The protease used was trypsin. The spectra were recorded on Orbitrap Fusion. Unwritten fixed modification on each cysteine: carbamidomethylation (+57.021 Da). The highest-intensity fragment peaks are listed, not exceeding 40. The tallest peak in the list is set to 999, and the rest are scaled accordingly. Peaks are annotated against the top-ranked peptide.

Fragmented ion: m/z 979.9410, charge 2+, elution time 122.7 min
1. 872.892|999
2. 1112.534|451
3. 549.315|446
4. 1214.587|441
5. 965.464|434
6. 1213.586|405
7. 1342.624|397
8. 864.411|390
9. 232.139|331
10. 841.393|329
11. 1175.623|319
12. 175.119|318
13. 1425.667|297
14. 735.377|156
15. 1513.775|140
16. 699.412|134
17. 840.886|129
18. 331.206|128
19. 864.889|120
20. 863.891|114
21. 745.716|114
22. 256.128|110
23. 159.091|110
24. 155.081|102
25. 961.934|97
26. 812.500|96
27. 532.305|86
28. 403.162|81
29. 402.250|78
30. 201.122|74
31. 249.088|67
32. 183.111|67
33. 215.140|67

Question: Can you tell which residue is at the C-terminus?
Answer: Arginine (R).

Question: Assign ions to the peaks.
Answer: 155.081 [internal PG]; 175.119 [y1]; 232.139 [y2]; 249.088 [internal TM[Oxidation]]; 256.128 [internal PGT]; 331.206 [y3]; 402.250 [y4]; 403.162 [internal PGTM[Oxidation]]; 549.315 [y5]; 735.377 [y7]; 863.891 [y16-H2O++]; 864.411 [y8]; 872.892 [y16++]; 965.464 [y9]; 1112.534 [y10]; 1213.586 [y11]; 1214.587 [y11 M+1]; 1342.624 [y12]; 1425.667 [y13-CH4SO]

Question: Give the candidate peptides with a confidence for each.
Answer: VDPGTM[Oxidation]ETFTEADFAVGR [almost certain]